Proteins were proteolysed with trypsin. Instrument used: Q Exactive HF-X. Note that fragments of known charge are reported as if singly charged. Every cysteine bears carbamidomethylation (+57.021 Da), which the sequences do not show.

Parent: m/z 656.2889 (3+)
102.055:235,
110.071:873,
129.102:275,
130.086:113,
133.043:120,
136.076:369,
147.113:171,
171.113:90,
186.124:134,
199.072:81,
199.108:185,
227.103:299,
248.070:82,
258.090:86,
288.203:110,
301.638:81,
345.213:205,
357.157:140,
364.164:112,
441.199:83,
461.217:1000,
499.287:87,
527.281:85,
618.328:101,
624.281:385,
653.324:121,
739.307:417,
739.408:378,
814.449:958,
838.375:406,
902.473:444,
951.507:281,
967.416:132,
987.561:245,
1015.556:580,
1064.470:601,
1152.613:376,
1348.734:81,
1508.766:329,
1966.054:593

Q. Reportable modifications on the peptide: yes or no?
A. No.

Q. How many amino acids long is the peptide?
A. A total of 18 residues.

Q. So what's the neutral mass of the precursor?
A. It comes to 1965.845 Da, via (m/z − 1.00728) × 3.

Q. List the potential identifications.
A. LGADGLSCEPEVDYPCGK (99%)

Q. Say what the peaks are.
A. 147.11 y1; 364.16 y3; 461.22 y4; 624.28 y5; 739.31 y6; 838.38 y7; 967.42 y8; 1064.47 y9; 171.11 b2; 527.28 b6; 129.10 y1-H2O; 130.09 y1-NH3; 186.12 y2-H2O; 499.29 a6; 441.20 int PEVD; 102.06 immonium E; 133.04 immonium C(cam); 136.08 immonium Y

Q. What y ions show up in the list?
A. y1, y3, y4, y5, y6, y7, y8 and y9.